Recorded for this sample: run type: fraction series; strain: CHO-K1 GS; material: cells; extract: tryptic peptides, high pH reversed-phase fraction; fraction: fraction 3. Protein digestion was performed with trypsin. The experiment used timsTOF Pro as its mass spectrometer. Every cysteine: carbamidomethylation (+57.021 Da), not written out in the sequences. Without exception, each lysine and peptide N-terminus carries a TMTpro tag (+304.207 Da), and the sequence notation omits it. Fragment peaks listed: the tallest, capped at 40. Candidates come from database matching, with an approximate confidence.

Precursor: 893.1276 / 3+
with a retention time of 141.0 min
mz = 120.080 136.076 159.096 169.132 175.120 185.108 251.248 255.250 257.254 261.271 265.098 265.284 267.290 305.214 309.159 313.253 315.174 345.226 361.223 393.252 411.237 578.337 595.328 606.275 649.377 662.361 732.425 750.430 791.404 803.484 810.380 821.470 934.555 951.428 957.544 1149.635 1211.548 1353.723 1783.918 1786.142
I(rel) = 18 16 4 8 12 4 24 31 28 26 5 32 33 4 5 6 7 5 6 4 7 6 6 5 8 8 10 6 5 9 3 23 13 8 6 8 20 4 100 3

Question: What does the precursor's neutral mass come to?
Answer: 2676.361 Da, from (m/z − 1.00728) × 3.

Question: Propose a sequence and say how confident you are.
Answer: SSVATALQSGFLPYCEPVYQR
Match confidence: 99%

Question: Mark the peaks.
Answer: 175.120 = y1 +R; 662.361 = y5; 791.404 = y6 +E; 951.428 = y7 +C; 1211.548 = y9 +PY; 606.275 = y9(2+); 578.337 = b3 +SSV; 649.377 = b4 +A; 750.430 = b5 +T; 821.470 = b6 +A; 934.555 = b7 +L; 1149.635 = b9 +QS; 1353.723 = b11 +GF; 732.425 = b5-H2O; 120.080 = F immonium; 136.076 = Y immonium; 305.214 = cleaved tag

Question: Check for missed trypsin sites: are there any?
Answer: It has none.

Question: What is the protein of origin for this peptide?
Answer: Transportin-2 isoform X7 (Tnpo2, A0A9J7FKS6), residues 588 to 608 (other genes whose proteins hold it: 3).

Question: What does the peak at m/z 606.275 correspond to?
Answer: m/z: 606.275 | Ion: y9(2+) | Description: the last 9 residues (PYCEPVYQR), charge 2+